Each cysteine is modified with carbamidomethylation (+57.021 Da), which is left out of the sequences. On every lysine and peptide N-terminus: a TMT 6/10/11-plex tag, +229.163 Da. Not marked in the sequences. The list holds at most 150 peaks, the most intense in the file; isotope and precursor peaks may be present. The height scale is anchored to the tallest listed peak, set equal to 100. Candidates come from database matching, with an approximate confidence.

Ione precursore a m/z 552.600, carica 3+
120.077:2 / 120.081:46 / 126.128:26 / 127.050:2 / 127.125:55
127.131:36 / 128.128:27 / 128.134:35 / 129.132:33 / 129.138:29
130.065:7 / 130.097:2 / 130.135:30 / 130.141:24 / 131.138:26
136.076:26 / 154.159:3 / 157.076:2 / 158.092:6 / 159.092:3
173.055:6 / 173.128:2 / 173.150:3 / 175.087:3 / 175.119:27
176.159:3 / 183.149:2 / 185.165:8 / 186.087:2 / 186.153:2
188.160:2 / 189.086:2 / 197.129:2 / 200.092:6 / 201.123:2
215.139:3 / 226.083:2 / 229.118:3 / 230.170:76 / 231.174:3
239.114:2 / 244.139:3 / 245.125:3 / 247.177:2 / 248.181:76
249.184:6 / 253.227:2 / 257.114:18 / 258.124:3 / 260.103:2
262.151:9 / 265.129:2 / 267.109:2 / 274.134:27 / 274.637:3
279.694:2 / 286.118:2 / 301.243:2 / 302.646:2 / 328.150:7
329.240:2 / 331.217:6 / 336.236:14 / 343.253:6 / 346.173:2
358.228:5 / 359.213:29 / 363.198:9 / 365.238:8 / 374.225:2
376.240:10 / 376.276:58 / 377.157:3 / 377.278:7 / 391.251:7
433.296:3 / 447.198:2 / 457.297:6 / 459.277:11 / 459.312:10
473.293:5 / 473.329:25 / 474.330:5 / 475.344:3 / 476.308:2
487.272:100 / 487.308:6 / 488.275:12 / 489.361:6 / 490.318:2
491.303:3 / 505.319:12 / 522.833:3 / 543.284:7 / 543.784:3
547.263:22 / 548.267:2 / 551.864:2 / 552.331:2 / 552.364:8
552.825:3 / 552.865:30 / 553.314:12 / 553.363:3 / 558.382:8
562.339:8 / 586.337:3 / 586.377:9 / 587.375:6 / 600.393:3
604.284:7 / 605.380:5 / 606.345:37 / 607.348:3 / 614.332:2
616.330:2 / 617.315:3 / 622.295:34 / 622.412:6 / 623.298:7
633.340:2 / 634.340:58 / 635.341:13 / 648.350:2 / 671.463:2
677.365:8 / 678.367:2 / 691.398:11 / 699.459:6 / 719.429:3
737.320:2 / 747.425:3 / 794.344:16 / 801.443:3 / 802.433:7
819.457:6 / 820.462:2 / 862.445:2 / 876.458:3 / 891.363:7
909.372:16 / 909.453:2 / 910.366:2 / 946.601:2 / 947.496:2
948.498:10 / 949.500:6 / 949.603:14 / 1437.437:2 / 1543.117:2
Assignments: 175.119 -> y1 +R | 262.151 -> y2 +S | 363.198 -> y3 +T | 622.295 -> y5 +GW(ox) | 737.320 -> y6 +D | 794.344 -> y7 +G | 909.372 -> y8 +D | 359.213 -> b1 +E | 487.272 -> b2 +Q | 634.340 -> b3 +F | 747.425 -> b4 +L | 862.445 -> b5 +D | 158.092 -> y1-NH3 | 244.139 -> y2-H2O | 245.125 -> y2-NH3 | 346.173 -> y3-NH3 | 547.263 -> y4-H2O | 274.134 -> y4-H2O^2 | 604.284 -> y5-H2O | 302.646 -> y5-H2O^2 | 891.363 -> y8-H2O | 616.330 -> b3-H2O | 617.315 -> b3-NH3 | 331.217 -> a1 | 459.277 -> a2 | 606.345 -> a3 | 719.429 -> a4 | 173.055 -> internal DG | 189.086 -> internal TS | 201.123 -> internal LD-CO | 229.118 -> internal LD | 260.103 -> internal GW(ox) | 120.081 -> imm(F) | 159.092 -> imm(W) | 230.170 -> intact tag | 126.128 -> tag reporter | 127.125 -> tag reporter | 127.131 -> tag reporter | 128.128 -> tag reporter | 128.134 -> tag reporter | 129.132 -> tag reporter | 129.138 -> tag reporter | 130.135 -> tag reporter | 130.141 -> tag reporter | 131.138 -> tag reporter | 231.174 -> intact tag M+1 | 274.637 -> y4-H2O^2 M+1 | 488.275 -> b2 M+1 | 548.267 -> y4-H2O M+1 | 607.348 -> a3 M+1 | 623.298 -> y5 M+1 | 635.341 -> b3 M+1
Best candidate: EQFLDGDGW(ox)TSR
Posterior probability: 0.75
Neutral mass: 1654.778 Da

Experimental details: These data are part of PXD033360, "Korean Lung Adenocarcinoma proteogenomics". The sample was taken from Homo sapiens. Experimental condition: material: lung tissue; clinical group: never-smoker lung adenocarcinoma without EGFR or ALK alteration; extract: tryptic peptides, high-pH reversed-phase fraction, global proteome; fraction: 21. Protease for the digest: trypsin. Note that the data were acquired on Q Exactive with HCD fragmentation.